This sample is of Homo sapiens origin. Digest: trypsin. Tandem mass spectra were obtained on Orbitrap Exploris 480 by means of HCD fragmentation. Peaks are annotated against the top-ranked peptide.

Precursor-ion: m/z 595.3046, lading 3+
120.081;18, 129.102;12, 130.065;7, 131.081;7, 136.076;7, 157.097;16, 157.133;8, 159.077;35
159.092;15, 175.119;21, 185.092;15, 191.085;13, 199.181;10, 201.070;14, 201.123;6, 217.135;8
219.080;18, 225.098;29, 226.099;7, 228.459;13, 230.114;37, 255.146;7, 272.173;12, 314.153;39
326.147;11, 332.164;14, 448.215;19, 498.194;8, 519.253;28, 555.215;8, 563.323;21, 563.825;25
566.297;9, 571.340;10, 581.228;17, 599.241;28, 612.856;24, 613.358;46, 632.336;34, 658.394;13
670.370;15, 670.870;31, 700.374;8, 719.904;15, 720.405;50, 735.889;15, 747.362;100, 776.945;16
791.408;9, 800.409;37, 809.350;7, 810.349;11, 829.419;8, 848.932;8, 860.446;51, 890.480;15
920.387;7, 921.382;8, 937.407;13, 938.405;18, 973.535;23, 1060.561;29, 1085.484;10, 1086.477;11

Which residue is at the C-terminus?
That is arginine (R).

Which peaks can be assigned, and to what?
y1 +R 175.119
y2 +P 272.173
y4 +WL 571.340
y5 +E 700.374
y6 +E 829.419
y12^2+ 735.889
y13^2+ +E 800.409
y14^2+ +P 848.932
y14^3+ 566.297
b2 +SP 185.092
y2-17 255.146
y13-18^2+ 791.408
a2 157.097
W immonium 159.092

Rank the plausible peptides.
1. SPEETRAALEEWLPR (0.99)